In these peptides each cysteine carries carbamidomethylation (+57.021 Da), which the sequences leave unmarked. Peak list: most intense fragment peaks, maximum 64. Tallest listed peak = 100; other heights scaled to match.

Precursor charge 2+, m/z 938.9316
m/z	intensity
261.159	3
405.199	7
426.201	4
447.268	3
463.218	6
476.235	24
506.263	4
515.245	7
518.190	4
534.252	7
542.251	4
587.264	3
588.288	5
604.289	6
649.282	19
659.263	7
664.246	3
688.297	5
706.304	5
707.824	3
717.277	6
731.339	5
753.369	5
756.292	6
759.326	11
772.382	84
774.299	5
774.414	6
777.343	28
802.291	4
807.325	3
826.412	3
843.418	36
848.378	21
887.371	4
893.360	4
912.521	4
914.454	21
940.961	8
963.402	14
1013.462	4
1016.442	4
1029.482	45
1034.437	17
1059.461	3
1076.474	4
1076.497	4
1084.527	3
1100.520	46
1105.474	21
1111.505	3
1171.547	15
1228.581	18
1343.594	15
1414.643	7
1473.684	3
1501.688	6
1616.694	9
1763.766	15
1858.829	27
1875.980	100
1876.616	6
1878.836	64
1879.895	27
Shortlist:
* IFDSADGAADAAPAQAEEK - secure
Modifications: none; Calculated mass: 1875.8487 Da; Backbone bonds with an ion: 15 of 18; Organism: Escherichia coli; Order not shown by the fragments: P13-A14, E17-K19
Fragment assignments:
  405.199 y3+
  476.235 y4+
  604.289 y5+
  772.382 y7+
  843.418 y8+
  914.454 y9+
  1029.482 y10+
  515.245 y10++
  1100.520 y11+
  1171.547 y12+
  1228.581 y13+
  1343.594 y14+
  1414.643 y15+
  707.824 y15++
  1501.688 y16+
  1616.694 y17+
  1763.766 y18+
  261.159 b2+
  463.218 b4+
  534.252 b5+
  649.282 b6+
  706.304 b7+
  777.343 b8+
  848.378 b9+
  963.402 b10+
  1034.437 b11+
  1105.474 b12+
  587.264 y5-NH3+
  542.251 y11-NH3++
  688.297 b7-H2O+
  759.326 b8-H2O+
  1016.442 b11-H2O+
  506.263 a5+

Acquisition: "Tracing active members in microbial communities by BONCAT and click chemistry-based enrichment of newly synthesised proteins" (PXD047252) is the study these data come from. Species listed for the study: Saccharomyces cerevisiae and Escherichia coli str. K-12 substr. W3110. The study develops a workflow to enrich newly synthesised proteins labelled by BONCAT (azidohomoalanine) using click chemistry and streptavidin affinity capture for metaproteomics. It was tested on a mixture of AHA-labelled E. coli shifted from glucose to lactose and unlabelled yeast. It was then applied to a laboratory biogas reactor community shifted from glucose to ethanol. Conditions of this sample: extract: newly synthesised protein eluate (amino acid-blocked streptavidin beads). Digestion of the proteins employed trypsin. The experiment used Bruker Daltonics timsTOF series as its mass spectrometer.